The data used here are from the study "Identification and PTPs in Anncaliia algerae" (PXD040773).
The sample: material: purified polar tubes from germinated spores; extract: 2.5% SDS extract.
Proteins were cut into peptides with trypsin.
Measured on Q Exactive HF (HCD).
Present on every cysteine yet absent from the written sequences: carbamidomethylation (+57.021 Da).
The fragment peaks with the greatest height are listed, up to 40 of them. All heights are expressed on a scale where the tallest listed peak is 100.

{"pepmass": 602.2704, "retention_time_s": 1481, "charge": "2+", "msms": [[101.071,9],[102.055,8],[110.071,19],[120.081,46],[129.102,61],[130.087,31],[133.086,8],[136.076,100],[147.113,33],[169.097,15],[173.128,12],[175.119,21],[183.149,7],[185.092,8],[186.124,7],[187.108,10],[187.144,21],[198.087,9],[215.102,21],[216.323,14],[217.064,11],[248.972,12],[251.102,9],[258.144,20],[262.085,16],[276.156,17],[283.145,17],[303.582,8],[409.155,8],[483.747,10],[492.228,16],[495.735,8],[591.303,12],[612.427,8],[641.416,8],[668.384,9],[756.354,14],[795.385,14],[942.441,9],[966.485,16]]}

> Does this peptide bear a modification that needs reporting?
Modified: yes (oxidation on M1).

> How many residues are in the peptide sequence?
The peptide has 10 residues.

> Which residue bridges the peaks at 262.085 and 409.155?
With a residue mass of 147.068, phenylalanine (F) matches the gap of 147.070.

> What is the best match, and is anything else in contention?
M[Oxidation]NFGFVTDEK [0.99]

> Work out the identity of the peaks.
102.055 immonium E
120.081 immonium F
129.102 y1-H2O
130.087 y1-NH3
147.113 y1
198.087 b2-CH4SO
258.144 y2-H2O
262.085 b2
276.156 y2
409.155 b3
492.228 y4
591.303 y5
795.385 y7
942.441 y8

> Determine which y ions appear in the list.
y1, y2, y4, y5, y7 and y8.

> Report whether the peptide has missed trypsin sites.
No site was missed.